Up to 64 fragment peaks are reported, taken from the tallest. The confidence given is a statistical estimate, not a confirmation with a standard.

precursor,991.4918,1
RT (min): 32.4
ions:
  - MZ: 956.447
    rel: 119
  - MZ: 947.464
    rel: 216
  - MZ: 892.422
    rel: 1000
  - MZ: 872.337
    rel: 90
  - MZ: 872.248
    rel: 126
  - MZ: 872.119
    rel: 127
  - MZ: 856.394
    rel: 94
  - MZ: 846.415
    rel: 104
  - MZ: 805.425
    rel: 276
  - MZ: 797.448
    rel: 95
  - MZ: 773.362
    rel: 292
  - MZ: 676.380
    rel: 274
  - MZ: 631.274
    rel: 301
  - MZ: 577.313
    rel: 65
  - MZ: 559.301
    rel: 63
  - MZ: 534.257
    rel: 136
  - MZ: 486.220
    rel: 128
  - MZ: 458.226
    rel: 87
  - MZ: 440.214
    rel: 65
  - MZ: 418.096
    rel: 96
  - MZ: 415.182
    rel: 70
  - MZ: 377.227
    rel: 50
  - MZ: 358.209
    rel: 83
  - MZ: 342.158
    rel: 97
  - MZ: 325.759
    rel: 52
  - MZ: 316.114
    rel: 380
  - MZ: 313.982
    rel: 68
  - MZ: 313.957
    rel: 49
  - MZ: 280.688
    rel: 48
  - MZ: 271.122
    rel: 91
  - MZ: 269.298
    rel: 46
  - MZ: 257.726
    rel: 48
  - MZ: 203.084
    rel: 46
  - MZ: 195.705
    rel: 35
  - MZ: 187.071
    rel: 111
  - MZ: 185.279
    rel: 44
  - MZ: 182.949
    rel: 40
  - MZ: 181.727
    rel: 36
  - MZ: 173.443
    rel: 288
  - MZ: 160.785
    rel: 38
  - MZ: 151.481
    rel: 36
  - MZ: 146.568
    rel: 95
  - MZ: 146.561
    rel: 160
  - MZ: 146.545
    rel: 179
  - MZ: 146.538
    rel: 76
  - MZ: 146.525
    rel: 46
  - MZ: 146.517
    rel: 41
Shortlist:
* GEEVAMRTV (0.99)
PTMs: none; Elemental formula: C40H70N12O15S; Theoretical neutral mass: 990.4804 Da; Mass error: +4.1 ppm; Share of listed intensity explained: 30%; Bonds covered: 5 of 8; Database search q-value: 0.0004; Organism: Homo sapiens; Order taken from the database: G1-E2, M6-R7, T8-V9
Peak annotations: 187.07 (b2), 316.11 (b3), 415.18 (b4), 458.23 (a5), 486.22 (b5), 559.30 (y5-H2O), 577.31 (y5), 676.38 (y6), 773.36 (b7), 805.43 (y7), 856.39 (b8-H2O)

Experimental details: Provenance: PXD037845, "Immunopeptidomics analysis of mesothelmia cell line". This sample is of Homo sapiens origin. Enzyme field: none; sample not digested. Instrument = Orbitrap Fusion.